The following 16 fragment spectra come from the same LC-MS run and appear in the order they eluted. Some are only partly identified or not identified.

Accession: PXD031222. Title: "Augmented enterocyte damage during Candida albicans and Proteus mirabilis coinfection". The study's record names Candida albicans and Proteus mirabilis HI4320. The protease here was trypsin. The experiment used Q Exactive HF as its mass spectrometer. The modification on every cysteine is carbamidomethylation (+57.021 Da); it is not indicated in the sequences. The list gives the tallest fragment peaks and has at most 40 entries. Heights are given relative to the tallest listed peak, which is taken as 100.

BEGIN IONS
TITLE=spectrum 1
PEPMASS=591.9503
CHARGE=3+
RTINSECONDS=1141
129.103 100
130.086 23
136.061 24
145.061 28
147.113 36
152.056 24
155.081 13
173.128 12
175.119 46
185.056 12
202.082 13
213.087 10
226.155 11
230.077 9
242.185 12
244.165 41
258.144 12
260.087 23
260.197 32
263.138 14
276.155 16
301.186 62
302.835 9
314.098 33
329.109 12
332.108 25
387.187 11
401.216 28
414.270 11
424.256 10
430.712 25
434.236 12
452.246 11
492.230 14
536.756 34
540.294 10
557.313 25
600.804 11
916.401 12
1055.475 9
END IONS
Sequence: SGDNSLKPDTSDRPER
Confidence: very strong, 99%
Lower-ranked matches: none close
Mods: none; Elemental formula: C70H116N24O30; Matched intensity: 27%; Order taken from the database: S1-G2, N4-L6, P8-D9, T10-D12, P14-E15
Interpreted peaks:
| m/z | ion |
|---|---|
| 145.061 | b2 |
| 175.119 | y1 |
| 260.087 | b3 |
| 401.216 | y3 |
| 430.712 | y7++ |
| 536.756 | y9++ |
| 540.294 | y4-NH3 |
| 557.313 | y4 |
| 600.804 | y10++ |
| 1055.475 | y9-NH3 |

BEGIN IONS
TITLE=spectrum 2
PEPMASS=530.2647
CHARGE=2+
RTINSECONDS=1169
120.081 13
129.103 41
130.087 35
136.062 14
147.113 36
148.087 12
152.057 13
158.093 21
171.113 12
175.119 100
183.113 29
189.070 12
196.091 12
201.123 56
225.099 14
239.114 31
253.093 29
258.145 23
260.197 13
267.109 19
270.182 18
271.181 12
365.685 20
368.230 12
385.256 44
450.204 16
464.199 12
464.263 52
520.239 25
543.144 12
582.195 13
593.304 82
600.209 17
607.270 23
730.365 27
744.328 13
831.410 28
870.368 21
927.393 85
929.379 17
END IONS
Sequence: EVTHEAFAR
Confidence: very strong, 99%
Lower-ranked matches: none close
Mods: none; Elemental formula: C46H70N14O15; Matched intensity: 37%; Order taken from the database: E1-V2, A6-A8
Interpreted peaks:
| m/z | ion |
|---|---|
| 120.081 | Imm-F |
| 158.093 | y1-NH3 |
| 175.119 | y1 |
| 201.123 | a2 |
| 365.685 | y6++ |
| 464.263 | y4 |
| 593.304 | y5 |
| 730.365 | y6 |
| 831.410 | y7 |

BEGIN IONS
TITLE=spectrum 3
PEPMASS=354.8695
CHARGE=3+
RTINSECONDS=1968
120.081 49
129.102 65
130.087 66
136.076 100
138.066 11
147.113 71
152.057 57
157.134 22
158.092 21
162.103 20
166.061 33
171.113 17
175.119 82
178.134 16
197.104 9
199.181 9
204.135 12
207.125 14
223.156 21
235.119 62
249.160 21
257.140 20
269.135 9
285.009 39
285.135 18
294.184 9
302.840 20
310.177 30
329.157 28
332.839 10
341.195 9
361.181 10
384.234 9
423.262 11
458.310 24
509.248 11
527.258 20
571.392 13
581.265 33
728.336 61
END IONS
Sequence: DGRPTILYK
Confidence: very strong, 99%
Lower-ranked matches: none close
Mods: none; Elemental formula: C48H79N13O14; Matched intensity: 35%; Order taken from the database: D1-R3, P4-T5
Interpreted peaks:
| m/z | ion |
|---|---|
| 129.102 | y1-H2O |
| 130.087 | y1-NH3 |
| 136.076 | Imm-Y |
| 147.113 | y1 |
| 310.177 | y2 |
| 329.157 | b3 |
| 423.262 | y3 |
| 509.248 | b5-H2O |
| 527.258 | b5 |

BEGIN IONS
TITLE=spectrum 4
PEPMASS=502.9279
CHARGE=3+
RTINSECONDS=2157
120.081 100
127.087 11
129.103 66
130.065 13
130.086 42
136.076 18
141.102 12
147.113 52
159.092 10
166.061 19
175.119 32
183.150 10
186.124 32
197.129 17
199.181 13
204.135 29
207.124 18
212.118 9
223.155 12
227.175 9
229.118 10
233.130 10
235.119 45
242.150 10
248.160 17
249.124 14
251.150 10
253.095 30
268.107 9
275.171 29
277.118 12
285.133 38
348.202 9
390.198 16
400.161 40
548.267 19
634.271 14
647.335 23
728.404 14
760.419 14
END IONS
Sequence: FHDPHLLVGNETK
Confidence: very strong, 99%
Lower-ranked matches: none close
Mods: none; Elemental formula: C68H103N19O20; Matched intensity: 48%; Order taken from the database: F1-H2, P4-H5, G9-E11
Interpreted peaks:
| m/z | ion |
|---|---|
| 120.081 | Imm-F |
| 129.103 | y1-H2O |
| 130.086 | y1-NH3 |
| 147.113 | y1 |
| 248.160 | y2 |
| 285.133 | b2 |
| 348.202 | PHL internal |
| 400.161 | b3 |
| 548.267 | y5 |
| 634.271 | b5 |
| 647.335 | y6 |
| 760.419 | y7 |

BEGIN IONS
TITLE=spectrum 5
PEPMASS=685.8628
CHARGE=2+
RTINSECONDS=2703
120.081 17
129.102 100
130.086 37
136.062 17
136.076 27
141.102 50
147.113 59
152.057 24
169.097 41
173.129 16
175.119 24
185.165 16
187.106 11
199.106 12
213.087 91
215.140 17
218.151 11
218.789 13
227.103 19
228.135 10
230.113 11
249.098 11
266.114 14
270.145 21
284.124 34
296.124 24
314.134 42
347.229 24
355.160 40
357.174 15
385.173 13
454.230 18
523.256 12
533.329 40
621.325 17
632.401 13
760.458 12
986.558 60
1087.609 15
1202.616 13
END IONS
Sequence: APDTPEQVSVTVK
Confidence: very strong, 99%
Lower-ranked matches: none close
Mods: none; Elemental formula: C59H99N15O22; Matched intensity: 76%; Order taken from the database: A1-P2, P5-E6, S9-V10, T11-V12
Interpreted peaks:
| m/z | ion |
|---|---|
| 129.102 | y1-H2O |
| 130.086 | y1-NH3 |
| 141.102 | a2 |
| 147.113 | y1 |
| 169.097 | b2 |
| 187.106 | VS internal |
| 199.106 | TP internal |
| 213.087 | PD internal |
| 227.103 | PE internal |
| 228.135 | QV internal |
| 266.114 | b3-H2O |
| 284.124 | b3 |
| 296.124 | PDT-H2O internal |
| 314.134 | PDT internal |
| 347.229 | y3 |
| 355.160 | PEQ internal |
| 357.174 | a4 |
| 385.173 | b4 |
| 454.230 | PEQV internal |
| 533.329 | y5 |
| 632.401 | y6 |
| 760.458 | y7 |
| 986.558 | y9 |
| 1087.609 | y10 |
| 1202.616 | y11 |

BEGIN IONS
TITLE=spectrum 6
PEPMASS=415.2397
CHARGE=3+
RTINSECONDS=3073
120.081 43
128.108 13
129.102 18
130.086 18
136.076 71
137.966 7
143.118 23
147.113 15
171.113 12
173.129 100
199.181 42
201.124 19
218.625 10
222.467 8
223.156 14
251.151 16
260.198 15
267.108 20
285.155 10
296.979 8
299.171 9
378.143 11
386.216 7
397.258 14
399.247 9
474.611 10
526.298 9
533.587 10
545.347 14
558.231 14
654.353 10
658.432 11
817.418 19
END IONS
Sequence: LLSLYQEHIK
Confidence: very strong, 99%
Lower-ranked matches: none close
Mods: none; Elemental formula: C58H94N14O16; Matched intensity: 39%; Order taken from the database: L1-L4
Interpreted peaks:
| m/z | ion |
|---|---|
| 129.102 | y1-H2O |
| 130.086 | y1-NH3 |
| 136.076 | Imm-Y |
| 147.113 | y1 |
| 199.181 | a2 |
| 260.198 | y2 |
| 397.258 | y3 |
| 526.298 | y4 |
| 558.231 | YQEH internal |
| 654.353 | y5 |
| 817.418 | y6 |

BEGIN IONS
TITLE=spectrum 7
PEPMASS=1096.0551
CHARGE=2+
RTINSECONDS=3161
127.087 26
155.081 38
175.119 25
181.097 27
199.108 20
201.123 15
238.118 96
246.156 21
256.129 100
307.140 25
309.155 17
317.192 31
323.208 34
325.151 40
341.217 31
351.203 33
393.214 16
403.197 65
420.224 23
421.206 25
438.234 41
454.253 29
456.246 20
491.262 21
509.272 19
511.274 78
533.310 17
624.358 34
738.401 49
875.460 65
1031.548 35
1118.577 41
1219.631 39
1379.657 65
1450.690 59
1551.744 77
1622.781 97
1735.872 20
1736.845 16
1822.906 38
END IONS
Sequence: GPTISIATACTSGVHNIGHAAR
Confidence: very strong, 99%
Lower-ranked matches: none close
Mods: only the fixed ones; Elemental formula: C91H151N31O30S; Matched intensity: 78%; Order taken from the database: G1-P2, G13-V14
Interpreted peaks:
| m/z | ion |
|---|---|
| 127.087 | a2 |
| 155.081 | b2 |
| 175.119 | y1 |
| 181.097 | PT-H2O internal |
| 199.108 | PT internal |
| 201.123 | IS internal |
| 238.118 | b3-H2O |
| 246.156 | y2 |
| 256.129 | b3 |
| 317.192 | y3 |
| 351.203 | b4-H2O |
| 438.234 | b5-H2O |
| 454.253 | y4 |
| 456.246 | b5 |
| 511.274 | y5 |
| 624.358 | y6 |
| 738.401 | y7 |
| 875.460 | y8 |
| 1031.548 | y10 |
| 1118.577 | y11 |
| 1219.631 | y12 |
| 1379.657 | y13 |
| 1450.690 | y14 |
| 1551.744 | y15 |
| 1622.781 | y16 |
| 1735.872 | y17 |
| 1822.906 | y18 |

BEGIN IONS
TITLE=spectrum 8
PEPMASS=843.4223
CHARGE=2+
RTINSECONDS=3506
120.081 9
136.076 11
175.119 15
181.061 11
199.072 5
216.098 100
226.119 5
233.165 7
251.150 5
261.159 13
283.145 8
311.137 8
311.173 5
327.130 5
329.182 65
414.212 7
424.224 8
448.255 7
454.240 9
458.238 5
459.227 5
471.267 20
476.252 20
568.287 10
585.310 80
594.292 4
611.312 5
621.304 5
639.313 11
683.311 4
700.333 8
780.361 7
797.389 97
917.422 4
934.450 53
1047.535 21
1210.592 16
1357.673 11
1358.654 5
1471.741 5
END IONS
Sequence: SQLFYIHPDNPQAR
Confidence: very strong, 99%
Lower-ranked matches: none close
Mods: none; Elemental formula: C76H112N22O22; Matched intensity: 96%; Order taken from the database: S1-Q2, P11-A13
Interpreted peaks:
| m/z | ion |
|---|---|
| 120.081 | Imm-F |
| 136.076 | Imm-Y |
| 175.119 | y1 |
| 199.072 | b2-NH3 |
| 216.098 | b2 |
| 226.119 | PQ internal |
| 233.165 | LF-CO internal |
| 251.150 | IH internal |
| 261.159 | LF internal |
| 283.145 | FY-CO internal |
| 311.137 | FY internal |
| 311.173 | b3-H2O |
| 327.130 | PDN internal |
| 329.182 | b3 |
| 414.212 | YIH internal |
| 424.224 | LFY internal |
| 448.255 | a4 |
| 454.240 | y4-NH3 |
| 458.238 | b4-H2O |
| 459.227 | b4-NH3 |
| 471.267 | y4 |
| 476.252 | b4 |
| 568.287 | y5-NH3 |
| 585.310 | y5 |
| 621.304 | b5-H2O |
| 639.313 | b5 |
| 683.311 | y6-NH3 |
| 700.333 | y6 |
| 780.361 | y7-NH3 |
| 797.389 | y7 |
| 917.422 | y8-NH3 |
| 934.450 | y8 |
| 1047.535 | y9 |
| 1210.592 | y10 |
| 1357.673 | y11 |

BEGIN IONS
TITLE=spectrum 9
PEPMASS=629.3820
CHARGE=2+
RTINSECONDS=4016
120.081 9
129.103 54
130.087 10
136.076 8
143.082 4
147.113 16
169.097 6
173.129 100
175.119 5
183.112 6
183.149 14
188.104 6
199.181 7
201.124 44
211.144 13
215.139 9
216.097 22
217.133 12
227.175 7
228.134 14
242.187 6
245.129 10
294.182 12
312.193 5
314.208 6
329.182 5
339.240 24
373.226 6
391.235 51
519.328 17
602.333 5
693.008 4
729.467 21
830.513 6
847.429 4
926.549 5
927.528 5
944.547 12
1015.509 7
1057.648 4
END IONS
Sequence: SLINTPIKPFK
Confidence: very strong, 99%
Lower-ranked matches: none close
Mods: none; Elemental formula: C60H100N14O15; Matched intensity: 89%; Order taken from the database: S1-L2, P6-I7
Interpreted peaks:
| m/z | ion |
|---|---|
| 120.081 | Imm-F |
| 129.103 | y1-H2O |
| 130.087 | y1-NH3 |
| 147.113 | y1 |
| 173.129 | a2 |
| 183.112 | b2-H2O |
| 183.149 | PI-CO internal |
| 188.104 | NT-CO internal |
| 199.181 | LI-CO internal |
| 201.124 | b2 |
| 211.144 | PI internal |
| 216.097 | NT internal |
| 217.133 | PF-CO internal |
| 227.175 | LI internal |
| 228.134 | IN internal |
| 242.187 | IK internal |
| 245.129 | PF internal |
| 294.182 | y2 |
| 312.193 | TPI internal |
| 314.208 | b3 |
| 329.182 | INT internal |
| 339.240 | PIK internal |
| 373.226 | y3-H2O |
| 391.235 | y3 |
| 519.328 | y4 |
| 729.467 | y6 |
| 830.513 | y7 |
| 926.549 | y8-H2O |
| 927.528 | y8-NH3 |
| 1057.648 | y9 |

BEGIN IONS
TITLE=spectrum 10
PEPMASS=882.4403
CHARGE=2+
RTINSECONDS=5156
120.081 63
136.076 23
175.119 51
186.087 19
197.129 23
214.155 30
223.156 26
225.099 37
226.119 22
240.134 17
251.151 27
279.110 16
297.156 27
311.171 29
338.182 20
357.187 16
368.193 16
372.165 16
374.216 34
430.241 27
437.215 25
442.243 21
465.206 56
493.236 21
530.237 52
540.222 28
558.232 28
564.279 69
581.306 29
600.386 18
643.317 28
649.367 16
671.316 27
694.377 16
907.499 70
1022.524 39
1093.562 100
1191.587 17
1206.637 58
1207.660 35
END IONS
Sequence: GEFSHLADGSYLIAQR
Confidence: strong, 90%
Lower-ranked matches: none close
Mods: none; Elemental formula: C78H118N22O25; Matched intensity: 61%; Order taken from the database: G1-H5, G9-Y11, A14-Q15
Interpreted peaks:
| m/z | ion |
|---|---|
| 120.081 | Imm-F |
| 136.076 | Imm-Y |
| 175.119 | y1 |
| 223.156 | HL-CO internal |
| 225.099 | SH internal |
| 251.151 | HL internal |
| 338.182 | SHL internal |
| 357.187 | y3-NH3 |
| 372.165 | FSH internal |
| 374.216 | y3 |
| 437.215 | HLAD internal |
| 530.237 | a5 |
| 540.222 | b5-H2O |
| 558.232 | b5 |
| 600.386 | y5 |
| 643.317 | a6 |
| 671.316 | b6 |
| 907.499 | y8 |
| 1022.524 | y9 |
| 1093.562 | y10 |
| 1206.637 | y11 |

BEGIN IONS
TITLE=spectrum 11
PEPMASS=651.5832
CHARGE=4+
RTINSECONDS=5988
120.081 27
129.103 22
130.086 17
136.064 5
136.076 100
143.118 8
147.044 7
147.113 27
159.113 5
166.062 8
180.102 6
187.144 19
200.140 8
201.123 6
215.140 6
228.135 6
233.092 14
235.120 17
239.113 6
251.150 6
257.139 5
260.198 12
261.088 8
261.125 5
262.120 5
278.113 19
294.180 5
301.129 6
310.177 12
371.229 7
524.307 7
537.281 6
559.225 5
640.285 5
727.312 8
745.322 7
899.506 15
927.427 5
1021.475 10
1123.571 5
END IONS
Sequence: GNYHSVSVTINATHIEQVETLYK
Confidence: weak, 60%
Lower-ranked matches: none close
Interpreted peaks:
| m/z | ion |
|---|---|
| 129.103 | y1-H2O |
| 130.086 | y1-NH3 |
| 136.076 | Imm-Y |
| 147.113 | y1 |
| 187.144 | TI-CO internal |
| 200.140 | IN-CO internal |
| 201.123 | VT internal |
| 215.140 | TI internal |
| 228.135 | IN internal |
| 239.113 | TH internal |
| 251.150 | HI internal |
| 278.113 | NY internal |
| 301.129 | YH internal |
| 310.177 | y2 |
| 524.307 | y4 |
| 559.225 | b5 |
| 640.285 | b6-H2O |
| 727.312 | b7-H2O |
| 745.322 | b7 |
| 927.427 | b9-H2O |

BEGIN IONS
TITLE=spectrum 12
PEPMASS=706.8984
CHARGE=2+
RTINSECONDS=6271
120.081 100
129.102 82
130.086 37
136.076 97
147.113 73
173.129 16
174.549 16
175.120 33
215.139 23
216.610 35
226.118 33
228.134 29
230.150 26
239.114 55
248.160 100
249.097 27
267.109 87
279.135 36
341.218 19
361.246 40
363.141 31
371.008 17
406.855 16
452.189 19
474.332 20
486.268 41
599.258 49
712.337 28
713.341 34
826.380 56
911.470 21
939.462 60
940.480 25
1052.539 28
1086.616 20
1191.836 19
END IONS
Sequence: HENAFINLIITK
Confidence: very strong, 99%
Lower-ranked matches: none close
Mods: none; Elemental formula: C65H105N17O18; Matched intensity: 70%; Order taken from the database: H1-E2, N3-A4
Interpreted peaks:
| m/z | ion |
|---|---|
| 120.081 | Imm-F |
| 129.102 | y1-H2O |
| 130.086 | y1-NH3 |
| 147.113 | y1 |
| 215.139 | IT internal |
| 228.134 | IN internal |
| 230.150 | y2-H2O |
| 239.114 | a2 |
| 248.160 | y2 |
| 249.097 | b2-H2O |
| 267.109 | b2 |
| 341.218 | INL internal |
| 361.246 | y3 |
| 363.141 | b3-H2O |
| 452.189 | b4 |
| 474.332 | y4 |
| 599.258 | b5 |
| 712.337 | b6 |
| 826.380 | b7 |
| 911.470 | a8 |
| 939.462 | b8 |
| 1052.539 | b9 |

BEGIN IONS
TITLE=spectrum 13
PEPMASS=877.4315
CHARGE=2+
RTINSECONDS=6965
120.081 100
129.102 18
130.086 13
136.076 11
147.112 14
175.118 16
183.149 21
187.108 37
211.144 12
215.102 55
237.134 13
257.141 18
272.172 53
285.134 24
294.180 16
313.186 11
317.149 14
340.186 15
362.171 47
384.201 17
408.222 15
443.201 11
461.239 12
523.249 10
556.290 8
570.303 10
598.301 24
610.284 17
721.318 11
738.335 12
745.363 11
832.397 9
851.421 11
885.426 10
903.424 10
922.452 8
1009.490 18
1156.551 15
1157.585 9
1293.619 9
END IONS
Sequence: DVFVHFSAIQSDNFK
Confidence: very strong, 99%
Lower-ranked matches: none close
Mods: none; Elemental formula: C81H116N20O24; Matched intensity: 79%; Order taken from the database: D1-V2
Interpreted peaks:
| m/z | ion |
|---|---|
| 120.081 | Imm-F |
| 129.102 | y1-H2O |
| 130.086 | y1-NH3 |
| 147.112 | y1 |
| 187.108 | a2 |
| 215.102 | b2 |
| 237.134 | VH internal |
| 257.141 | HF-CO internal |
| 285.134 | HF internal |
| 294.180 | y2 |
| 313.186 | AIQ internal |
| 362.171 | b3 |
| 384.201 | FVH internal |
| 408.222 | y3 |
| 443.201 | HFSA internal |
| 461.239 | b4 |
| 523.249 | y4 |
| 570.303 | a5 |
| 598.301 | b5 |
| 610.284 | y5 |
| 721.318 | y6-NH3 |
| 738.335 | y6 |
| 745.363 | b6 |
| 832.397 | b7 |
| 851.421 | y7 |
| 885.426 | b8-H2O |
| 903.424 | b8 |
| 922.452 | y8 |
| 1009.490 | y9 |
| 1156.551 | y10 |
| 1293.619 | y11 |

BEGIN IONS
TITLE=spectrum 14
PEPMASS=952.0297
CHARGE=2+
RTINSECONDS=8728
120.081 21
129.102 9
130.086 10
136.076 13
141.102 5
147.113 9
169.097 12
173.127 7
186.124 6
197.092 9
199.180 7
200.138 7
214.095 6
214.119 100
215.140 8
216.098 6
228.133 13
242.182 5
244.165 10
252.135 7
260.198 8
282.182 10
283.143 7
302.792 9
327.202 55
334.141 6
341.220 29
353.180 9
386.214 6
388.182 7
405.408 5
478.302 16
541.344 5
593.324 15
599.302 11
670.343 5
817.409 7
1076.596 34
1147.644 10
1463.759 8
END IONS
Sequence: VNLITSQAPATTIDFALK
Confidence: very strong, 99%
Lower-ranked matches: none close
Mods: none; Elemental formula: C86H143N21O27; Matched intensity: 79%; Order taken from the database: V1-N2, S6-Q7, P9-I13, F15-A16
Interpreted peaks:
| m/z | ion |
|---|---|
| 120.081 | Imm-F |
| 129.102 | y1-H2O |
| 130.086 | y1-NH3 |
| 141.102 | AP-CO internal |
| 147.113 | y1 |
| 169.097 | AP internal |
| 186.124 | a2 |
| 197.092 | b2-NH3 |
| 200.138 | NL-CO internal |
| 214.119 | b2 |
| 215.140 | IT internal |
| 216.098 | SQ internal |
| 228.133 | NL internal |
| 260.198 | y2 |
| 327.202 | b3 |
| 334.141 | DFA internal |
| 341.220 | NLI internal |
| 388.182 | TSQA internal |
| 478.302 | y4 |
| 541.344 | b5 |
| 593.324 | y5 |
| 599.302 | PATTID internal |
| 1076.596 | y10 |
| 1147.644 | y11 |
| 1463.759 | y14 |

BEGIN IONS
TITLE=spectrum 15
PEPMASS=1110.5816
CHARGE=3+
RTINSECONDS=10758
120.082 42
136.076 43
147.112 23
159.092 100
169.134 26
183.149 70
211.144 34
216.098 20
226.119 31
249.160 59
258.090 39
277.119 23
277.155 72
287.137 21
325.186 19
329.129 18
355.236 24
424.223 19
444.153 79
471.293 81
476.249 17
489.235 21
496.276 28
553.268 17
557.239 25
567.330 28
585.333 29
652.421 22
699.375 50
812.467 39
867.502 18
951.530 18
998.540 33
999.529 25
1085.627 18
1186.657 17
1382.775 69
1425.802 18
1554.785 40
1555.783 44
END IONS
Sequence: LGWPLLGDVLSQTGQPLPCADLWLNNPQVK
Confidence: strong, 90%
Lower-ranked matches: none close
Mods: only the fixed ones; Elemental formula: C152H237N39O43S; Matched intensity: 48%; Order taken from the database: L1-L5, L6-V9, L10-L17, P18-L22, P27-V29
Interpreted peaks:
| m/z | ion |
|---|---|
| 147.112 | y1 |
| 159.092 | Imm-W |
| 287.137 | QTG internal |
| 325.186 | PQV internal |
| 329.129 | PCA internal |
| 444.153 | PCAD internal |
| 471.293 | y4 |
| 496.276 | PLLGD internal |
| 557.239 | PCADL internal |
| 567.330 | b5 |
| 585.333 | y5 |
| 699.375 | y6 |
| 812.467 | y7 |
| 951.530 | b9 |
| 998.540 | y8 |
| 1554.785 | y13 |
| 1555.783 | y13 13C |

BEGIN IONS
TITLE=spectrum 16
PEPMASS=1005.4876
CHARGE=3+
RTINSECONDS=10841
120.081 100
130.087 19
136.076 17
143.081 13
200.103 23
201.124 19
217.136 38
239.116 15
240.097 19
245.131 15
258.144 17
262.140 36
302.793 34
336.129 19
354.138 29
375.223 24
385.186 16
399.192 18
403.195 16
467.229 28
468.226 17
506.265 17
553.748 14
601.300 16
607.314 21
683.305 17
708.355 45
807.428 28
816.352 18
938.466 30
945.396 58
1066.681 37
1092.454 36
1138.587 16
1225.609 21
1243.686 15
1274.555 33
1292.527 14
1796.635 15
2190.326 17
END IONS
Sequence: ESHLSFDEFLSVAAQQSSLMVTTMLDK
Confidence: very strong, 99%
Lower-ranked matches: none close
Mods: none; Elemental formula: C131H208N32O45S2; Matched intensity: 72%; Order taken from the database: E1-H3, S5-D7, L10-Q16, S18-L19, D26-K27
Interpreted peaks:
| m/z | ion |
|---|---|
| 120.081 | Imm-F |
| 130.087 | y1-NH3 |
| 143.081 | AA internal |
| 200.103 | AQ internal |
| 201.124 | LS internal |
| 217.136 | LM-CO internal |
| 245.131 | LM internal |
| 258.144 | SVA internal |
| 262.140 | y2 |
| 336.129 | b3-H2O |
| 354.138 | b3 |
| 375.223 | y3 |
| 467.229 | b4 |
| 506.265 | y4 |
| 607.314 | y5 |
| 683.305 | b6-H2O |
| 708.355 | y6 |
| 807.428 | y7 |
| 816.352 | b7 |
| 938.466 | y8 |
| 945.396 | b8 |
| 1092.454 | b9 |
| 1138.587 | y10 |
| 1225.609 | y11 |
| 1274.555 | b11-H2O |